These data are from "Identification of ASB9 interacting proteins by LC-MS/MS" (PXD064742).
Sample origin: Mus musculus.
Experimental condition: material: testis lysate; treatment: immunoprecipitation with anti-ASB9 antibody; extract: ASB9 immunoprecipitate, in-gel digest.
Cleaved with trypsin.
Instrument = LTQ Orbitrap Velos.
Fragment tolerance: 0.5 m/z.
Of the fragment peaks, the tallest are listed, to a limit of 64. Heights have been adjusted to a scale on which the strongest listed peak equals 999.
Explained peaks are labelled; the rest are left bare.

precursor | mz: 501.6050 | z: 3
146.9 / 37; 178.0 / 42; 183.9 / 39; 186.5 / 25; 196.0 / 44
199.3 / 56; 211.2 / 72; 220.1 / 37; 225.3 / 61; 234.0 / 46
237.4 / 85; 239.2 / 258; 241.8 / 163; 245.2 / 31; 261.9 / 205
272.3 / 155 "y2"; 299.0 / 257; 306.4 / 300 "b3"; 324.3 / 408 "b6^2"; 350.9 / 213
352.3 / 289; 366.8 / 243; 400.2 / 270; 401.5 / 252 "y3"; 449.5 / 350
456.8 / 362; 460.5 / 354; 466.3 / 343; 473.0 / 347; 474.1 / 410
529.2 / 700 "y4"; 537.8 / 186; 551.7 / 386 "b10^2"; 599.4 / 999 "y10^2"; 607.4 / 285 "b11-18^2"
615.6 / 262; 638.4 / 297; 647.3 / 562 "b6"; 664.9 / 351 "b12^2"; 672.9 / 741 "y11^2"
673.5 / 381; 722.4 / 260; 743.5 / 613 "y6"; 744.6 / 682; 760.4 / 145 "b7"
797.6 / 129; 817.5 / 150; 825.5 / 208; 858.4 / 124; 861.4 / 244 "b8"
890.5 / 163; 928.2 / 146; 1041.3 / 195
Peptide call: SAFPFPITLQEPR
Estimated confidence: secure, 99%
Chemical formula: C71H107N17O19
Precursor mass error: +0.2 ppm
Explained intensity: 44%
Bond coverage: 9 of 12
Source protein: Vinexin (Sorbs3, Q9R1Z8)
Measured neutral mass: 1501.793 Da
Order not fixed by the main ion series: S1-A2, P4-P6